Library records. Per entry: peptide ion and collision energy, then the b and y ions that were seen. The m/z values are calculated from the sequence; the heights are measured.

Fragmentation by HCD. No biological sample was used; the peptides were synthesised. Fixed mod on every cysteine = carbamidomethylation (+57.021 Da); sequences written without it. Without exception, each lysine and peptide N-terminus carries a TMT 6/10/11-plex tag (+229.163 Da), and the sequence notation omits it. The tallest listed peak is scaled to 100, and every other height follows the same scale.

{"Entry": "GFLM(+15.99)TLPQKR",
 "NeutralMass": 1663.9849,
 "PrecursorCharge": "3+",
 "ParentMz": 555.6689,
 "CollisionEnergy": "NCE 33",
 "mz": [175.12,379.25,434.26,435.79,486.31,547.34,745.94,757.49,795.43],
 "intensity": [67,100,33,100,33,67,33,67,33],
 "annotation": ["y(1)","y(4)++","b(2)","y(5)++","y(6)++","b(3)","b(9)++","y(4)","b(5)"]}

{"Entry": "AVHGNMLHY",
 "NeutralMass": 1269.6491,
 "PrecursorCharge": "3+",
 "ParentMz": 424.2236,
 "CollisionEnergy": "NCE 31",
 "mz": [182.08,269.17,297.68,301.21,319.14,354.70,400.28,420.22,432.22,476.77,537.33,545.29,563.26,594.36,708.40,734.33,839.44,952.52],
 "intensity": [7,12,9,14,18,100,45,35,2,4,4,1,1,1,6,6,6,5],
 "annotation": ["y(1)","b(3)++","b(4)++","b(1)","y(2)","b(5)++","b(2)","b(6)++","y(3)","b(7)++","b(3)","b(8)++","y(4)","b(4)","b(5)","y(6)","b(6)","b(7)"]}

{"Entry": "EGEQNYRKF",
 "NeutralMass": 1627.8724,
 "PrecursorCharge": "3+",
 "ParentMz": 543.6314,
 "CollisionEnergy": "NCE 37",
 "mz": [166.09,359.21,416.23,421.76,478.78,523.34,542.81,545.28,553.78,635.84,673.34,679.45,787.38,950.44],
 "intensity": [8,24,20,14,8,78,67,100,19,65,42,5,56,19],
 "annotation": ["y(1)","b(1)","b(2)","y(4)++","y(5)++","y(2)","y(6)++","b(3)","b(7)++","y(8)++","b(4)","y(3)","b(5)","b(6)"]}

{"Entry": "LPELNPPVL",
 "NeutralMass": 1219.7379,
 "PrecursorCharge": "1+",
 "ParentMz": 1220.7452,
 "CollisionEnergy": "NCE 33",
 "mz": [231.17,328.22,343.25,425.28,440.31,539.32,569.35,682.43,796.48,878.50,893.53,1089.65],
 "intensity": [2,10,56,89,2,3,36,33,100,8,12,5],
 "annotation": ["y(2)","y(3)","b(1)","y(4)","b(2)","y(5)","b(3)","b(4)","b(5)","y(8)","b(6)","b(8)"]}